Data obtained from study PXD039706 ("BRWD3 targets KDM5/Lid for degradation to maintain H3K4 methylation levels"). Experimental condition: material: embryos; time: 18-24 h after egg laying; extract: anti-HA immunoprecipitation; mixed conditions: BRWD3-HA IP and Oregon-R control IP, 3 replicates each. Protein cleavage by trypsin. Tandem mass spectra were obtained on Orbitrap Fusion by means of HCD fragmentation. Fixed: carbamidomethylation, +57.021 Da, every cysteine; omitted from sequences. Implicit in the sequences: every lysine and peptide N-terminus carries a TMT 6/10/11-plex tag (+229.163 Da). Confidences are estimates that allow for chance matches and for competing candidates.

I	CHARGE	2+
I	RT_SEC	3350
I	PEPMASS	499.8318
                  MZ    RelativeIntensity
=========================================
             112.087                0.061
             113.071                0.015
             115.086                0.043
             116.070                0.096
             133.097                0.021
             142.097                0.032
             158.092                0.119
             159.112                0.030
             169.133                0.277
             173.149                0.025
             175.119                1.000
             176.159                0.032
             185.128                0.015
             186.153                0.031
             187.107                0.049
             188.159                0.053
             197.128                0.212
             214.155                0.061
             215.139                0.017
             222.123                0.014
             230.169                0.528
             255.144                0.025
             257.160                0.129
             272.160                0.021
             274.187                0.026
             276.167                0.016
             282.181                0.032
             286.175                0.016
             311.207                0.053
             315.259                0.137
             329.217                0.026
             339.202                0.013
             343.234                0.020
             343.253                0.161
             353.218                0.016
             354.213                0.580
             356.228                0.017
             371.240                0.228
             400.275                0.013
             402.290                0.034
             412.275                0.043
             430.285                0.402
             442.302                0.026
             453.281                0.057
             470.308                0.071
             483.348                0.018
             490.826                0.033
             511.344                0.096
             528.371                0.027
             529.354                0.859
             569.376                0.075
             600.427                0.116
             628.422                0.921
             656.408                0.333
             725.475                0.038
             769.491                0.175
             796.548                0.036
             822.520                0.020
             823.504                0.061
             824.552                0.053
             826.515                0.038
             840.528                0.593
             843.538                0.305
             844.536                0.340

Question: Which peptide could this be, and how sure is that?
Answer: LSVVPVR
Match probability: 99%

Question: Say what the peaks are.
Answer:
- 175.119: y1+
- 628.422: b4+
- 529.354: b3+
- 354.213: y3-NH3+
- 230.169: intact tag
- 430.285: b2+
- 656.408: y6+
- 169.133: int(VP-CO)
- 371.240: y3+
- 197.128: int(VP)
- 343.253: b1+
- 315.259: a1+
- 257.160: y2-NH3+
- 158.092: y1-NH3+
- 600.427: a4+
- 511.344: b3-H2O+
- 569.376: y5+
- 470.308: y4+
- 112.087: imm. R-NH3
- 453.281: y4-NH3+
- 187.107: int(SV)
- 412.275: b2-H2O+
- 725.475: b5+
- 402.290: a2+
- 490.826: precursor-H2O++
- 159.112: int(SV-CO)
- 274.187: y2+
- 286.175: int(SVV)

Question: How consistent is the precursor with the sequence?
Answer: The calculated m/z equals 499.8316; accordingly, the error equals +0.3 ppm.

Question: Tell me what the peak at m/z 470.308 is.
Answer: That peak, m/z 470.308, is y4+: the last 4 residues (VPVR), charge 1+.

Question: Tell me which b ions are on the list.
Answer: b1, b2, b3, b4 and b5.